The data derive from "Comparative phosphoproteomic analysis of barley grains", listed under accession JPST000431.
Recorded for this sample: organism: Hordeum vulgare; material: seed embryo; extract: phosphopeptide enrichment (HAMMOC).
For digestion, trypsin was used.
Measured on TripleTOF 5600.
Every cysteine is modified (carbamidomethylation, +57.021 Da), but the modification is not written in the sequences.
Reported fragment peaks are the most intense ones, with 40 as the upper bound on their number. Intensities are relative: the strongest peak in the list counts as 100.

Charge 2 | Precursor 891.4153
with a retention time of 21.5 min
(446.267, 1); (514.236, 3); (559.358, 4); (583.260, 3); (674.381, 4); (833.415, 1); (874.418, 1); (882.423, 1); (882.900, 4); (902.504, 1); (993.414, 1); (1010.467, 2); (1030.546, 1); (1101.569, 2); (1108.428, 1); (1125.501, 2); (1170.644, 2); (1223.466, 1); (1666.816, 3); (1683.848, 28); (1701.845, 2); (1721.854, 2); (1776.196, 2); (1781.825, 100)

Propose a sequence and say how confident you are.
- NRQDS(+79.97)AQLDDLSLAR (near certain, 99%)

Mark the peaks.
y4 446.267
b4 514.236
y5 559.358
b5-H3PO4 583.260
y6 674.381
prec-H2O++ 882.423
prec-NH3++ 882.900
y8 902.504
b8 993.414
b9-H3PO4 1010.467
y9 1030.546
y10 1101.569
b9 1108.428
b10-H3PO4 1125.501
b10 1223.466

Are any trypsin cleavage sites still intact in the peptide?
1: after R2.

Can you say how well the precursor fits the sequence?
By calculation the m/z is 891.4125, which means an error of +3.1 ppm.

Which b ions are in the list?
b4, b8, b9 and b10.

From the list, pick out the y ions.
y4, y5, y6, y8, y9 and y10.